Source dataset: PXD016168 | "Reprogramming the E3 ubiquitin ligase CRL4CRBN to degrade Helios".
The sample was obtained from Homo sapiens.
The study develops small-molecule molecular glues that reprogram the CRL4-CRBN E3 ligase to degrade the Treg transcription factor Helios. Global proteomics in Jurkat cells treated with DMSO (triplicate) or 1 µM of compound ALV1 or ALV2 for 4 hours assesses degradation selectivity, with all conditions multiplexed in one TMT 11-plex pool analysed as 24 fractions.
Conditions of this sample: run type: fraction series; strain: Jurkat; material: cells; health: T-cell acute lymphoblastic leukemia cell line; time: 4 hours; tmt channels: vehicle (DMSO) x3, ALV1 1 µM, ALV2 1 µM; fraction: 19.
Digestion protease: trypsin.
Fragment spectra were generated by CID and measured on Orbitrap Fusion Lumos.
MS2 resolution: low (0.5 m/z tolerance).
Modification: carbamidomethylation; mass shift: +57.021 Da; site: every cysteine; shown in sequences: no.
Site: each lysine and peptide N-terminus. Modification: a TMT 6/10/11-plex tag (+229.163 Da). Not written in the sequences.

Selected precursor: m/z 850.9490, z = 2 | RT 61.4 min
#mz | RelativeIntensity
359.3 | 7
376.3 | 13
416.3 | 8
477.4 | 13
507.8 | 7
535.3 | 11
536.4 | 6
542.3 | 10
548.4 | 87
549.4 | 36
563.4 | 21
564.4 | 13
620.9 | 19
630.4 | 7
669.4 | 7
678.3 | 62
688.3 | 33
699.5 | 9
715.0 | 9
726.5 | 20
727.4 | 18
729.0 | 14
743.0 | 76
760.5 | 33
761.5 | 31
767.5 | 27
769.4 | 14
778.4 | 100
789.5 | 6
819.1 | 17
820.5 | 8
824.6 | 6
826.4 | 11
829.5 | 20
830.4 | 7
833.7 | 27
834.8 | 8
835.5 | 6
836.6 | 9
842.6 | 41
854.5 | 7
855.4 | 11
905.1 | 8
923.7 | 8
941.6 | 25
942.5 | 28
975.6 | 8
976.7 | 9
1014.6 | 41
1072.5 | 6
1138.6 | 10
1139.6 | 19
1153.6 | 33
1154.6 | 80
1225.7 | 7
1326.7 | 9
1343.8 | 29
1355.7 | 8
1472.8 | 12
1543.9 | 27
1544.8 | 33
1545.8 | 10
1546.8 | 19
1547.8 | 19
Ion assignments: y1 at 376.3; y2 at 477.4; y3 at 548.4; y5 at 760.5; y7 at 975.6; y8 at 1138.6; b2 at 416.3; b3 at 563.4; b4 at 726.5; b5 at 854.5; b6 at 941.6; b8 at 1153.6; y6-H2O at 829.5; b6-H2O at 923.7; a3 at 535.3; y3+i at 549.4
Peptide: EGFYQSPDATK
Estimated confidence: secure
Modifications: only the fixed ones
Molecular formula: C71[13C]8H119N15[15N]2O24
Error: +0.7 ppm
Intensity explained: 26%
Protein: Multiple epidermal growth factor-like domains protein 9 (MEGF9, Q9H1U4)
Residues: 334-344
Residues whose order the peaks leave open: E1-G2, P7-D8